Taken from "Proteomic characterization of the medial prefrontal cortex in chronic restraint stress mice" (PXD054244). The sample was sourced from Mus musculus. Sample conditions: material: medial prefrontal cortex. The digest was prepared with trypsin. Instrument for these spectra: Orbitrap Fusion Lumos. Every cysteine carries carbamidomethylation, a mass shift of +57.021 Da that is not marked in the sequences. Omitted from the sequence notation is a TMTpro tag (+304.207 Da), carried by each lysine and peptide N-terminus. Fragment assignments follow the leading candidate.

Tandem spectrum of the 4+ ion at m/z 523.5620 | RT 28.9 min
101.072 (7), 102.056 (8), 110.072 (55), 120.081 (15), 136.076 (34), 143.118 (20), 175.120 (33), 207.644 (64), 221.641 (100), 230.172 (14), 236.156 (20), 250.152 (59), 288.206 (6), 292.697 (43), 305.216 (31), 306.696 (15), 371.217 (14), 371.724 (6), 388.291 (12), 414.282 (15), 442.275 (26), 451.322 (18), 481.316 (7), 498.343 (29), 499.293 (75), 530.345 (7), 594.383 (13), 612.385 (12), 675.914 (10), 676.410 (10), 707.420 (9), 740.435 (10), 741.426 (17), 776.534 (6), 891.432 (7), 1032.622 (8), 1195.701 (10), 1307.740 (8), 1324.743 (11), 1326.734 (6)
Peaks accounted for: 175.120 is y1, 288.206 is y2, 498.343 is y4, 530.345 is y6^2+, 594.383 is y7^2+, 675.914 is y8^2+, 740.435 is y9^2+, 442.275 is b1, 221.641 is b1^2+, 499.293 is b2, 250.152 is b2^2+, 612.385 is b3, 306.696 is b3^2+, 741.426 is b4, 371.217 is b4^2+, 481.316 is y4-NH3, 414.282 is a1, 101.072 is Imm-Q, 102.056 is Imm-E, 110.072 is Imm-H, 136.076 is Imm-Y, 305.216 is whole tag, 676.410 is y8^2+ M+1
Ranked matches:
- HGIEYQEKPLLR, 99%
Modifications: only the fixed ones; Molecular formula: C83[13C]14H157N21[15N]4O25; Theoretical neutral mass: 2090.2134 Da; Explained intensity: 68%; Bond coverage: 9 of 11; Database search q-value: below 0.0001; Protein match: Acyl-CoA 6-desaturase (Fads2, Q9Z0R9); Precursor neutral mass: 2090.219 Da; Order not shown by the fragments: E7-K8, P9-L10